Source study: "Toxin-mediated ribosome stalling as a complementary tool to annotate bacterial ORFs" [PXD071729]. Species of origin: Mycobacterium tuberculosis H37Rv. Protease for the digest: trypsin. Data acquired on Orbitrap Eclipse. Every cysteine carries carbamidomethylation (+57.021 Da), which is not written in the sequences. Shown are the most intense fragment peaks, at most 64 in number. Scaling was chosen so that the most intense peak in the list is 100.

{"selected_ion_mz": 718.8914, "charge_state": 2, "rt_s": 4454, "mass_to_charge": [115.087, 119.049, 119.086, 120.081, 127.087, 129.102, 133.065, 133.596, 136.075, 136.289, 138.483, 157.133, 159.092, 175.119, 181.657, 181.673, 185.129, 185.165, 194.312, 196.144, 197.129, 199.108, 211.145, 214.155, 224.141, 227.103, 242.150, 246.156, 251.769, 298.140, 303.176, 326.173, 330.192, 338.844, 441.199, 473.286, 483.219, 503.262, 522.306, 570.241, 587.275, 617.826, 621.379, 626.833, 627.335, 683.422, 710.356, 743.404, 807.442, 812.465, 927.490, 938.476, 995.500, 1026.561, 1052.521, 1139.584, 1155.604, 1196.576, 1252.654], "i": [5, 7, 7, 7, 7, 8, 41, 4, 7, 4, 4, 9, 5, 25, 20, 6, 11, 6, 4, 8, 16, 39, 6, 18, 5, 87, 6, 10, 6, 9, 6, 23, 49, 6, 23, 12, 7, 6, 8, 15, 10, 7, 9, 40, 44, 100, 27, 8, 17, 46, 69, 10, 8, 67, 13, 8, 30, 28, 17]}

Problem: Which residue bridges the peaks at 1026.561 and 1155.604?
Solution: The spacing comes out at 129.043. That corresponds to glutamate (E), residue mass 129.043.

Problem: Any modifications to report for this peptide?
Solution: No, none.

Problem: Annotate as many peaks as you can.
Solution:
175.119: y1
246.156: y2
473.286: y5
683.422: y7
812.465: y8
927.490: y9
1026.561: y10
1155.604: y11
1252.654: y12
626.833: y12^2+
185.129: b2
617.826: y12-18^2+
157.133: a2
199.108: int(PE-28)
211.145: int(PL)
227.103: int(PE)
242.150: int(LGA)
298.140: int(APE)
326.173: int(PEV)
441.199: int(PEVD)
570.241: int(PEVDE)
627.335: y12^2+ M+1

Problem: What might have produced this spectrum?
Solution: IAPEVDEPLGAVAR (confident)

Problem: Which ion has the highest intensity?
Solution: At m/z 683.422 the ion is y7, which denotes the last 7 residues (PLGAVAR), charge 1+.

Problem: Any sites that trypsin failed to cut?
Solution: Missed sites: 0.

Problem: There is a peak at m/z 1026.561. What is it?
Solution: The ion y10 gives the peak at m/z 1026.561; it corresponds to the last 10 residues (VDEPLGAVAR), charge 1+.

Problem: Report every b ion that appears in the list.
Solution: b2.